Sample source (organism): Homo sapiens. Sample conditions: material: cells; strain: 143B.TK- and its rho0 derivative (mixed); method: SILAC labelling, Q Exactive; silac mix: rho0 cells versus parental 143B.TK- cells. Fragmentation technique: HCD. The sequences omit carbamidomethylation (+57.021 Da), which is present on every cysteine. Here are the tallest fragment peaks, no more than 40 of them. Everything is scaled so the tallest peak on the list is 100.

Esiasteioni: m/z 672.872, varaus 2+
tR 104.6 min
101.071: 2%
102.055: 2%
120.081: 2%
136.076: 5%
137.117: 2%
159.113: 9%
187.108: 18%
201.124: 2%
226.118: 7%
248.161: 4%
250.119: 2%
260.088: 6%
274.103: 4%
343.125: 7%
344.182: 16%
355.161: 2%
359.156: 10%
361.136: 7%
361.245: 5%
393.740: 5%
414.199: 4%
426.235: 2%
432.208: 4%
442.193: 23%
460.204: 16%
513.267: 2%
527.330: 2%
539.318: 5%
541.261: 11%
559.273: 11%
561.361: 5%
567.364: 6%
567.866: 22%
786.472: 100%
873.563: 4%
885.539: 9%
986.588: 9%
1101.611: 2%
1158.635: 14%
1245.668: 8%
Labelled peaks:
y2	248.161
y3	361.245
y5	561.361
y7	786.472
y7^2+	393.740
y8	885.539
y9	986.588
y10	1101.611
y11	1158.635
y12	1245.668
b2	187.108
b4	359.156
b5	460.204
b6	559.273
b3-18	226.118
b5-18	442.193
b6-18	541.261
a2	159.113
a5	432.208
internal-TV	201.124
internal-SGD	260.088
internal-GDT	274.103
internal-SGDT	361.136
internal-TVPQ	426.235
internal-PQSIL	539.318
Q immonium	101.071
Match: VSGDTVPQSILTK
Match probability: 0.99
Monoisotopic mass: 1343.7296 Da
Intensity explained: 79%
Cleavages seen: 9 of 12
Protein match: Programmed cell death 6-interacting protein (PDCD6IP, Q8WUM4)
Residues: 408-420
Organism: Homo sapiens
Precursor neutral mass: 1343.729 Da
Residues whose order the peaks leave open: P7-Q8, S9-I10, T12-K13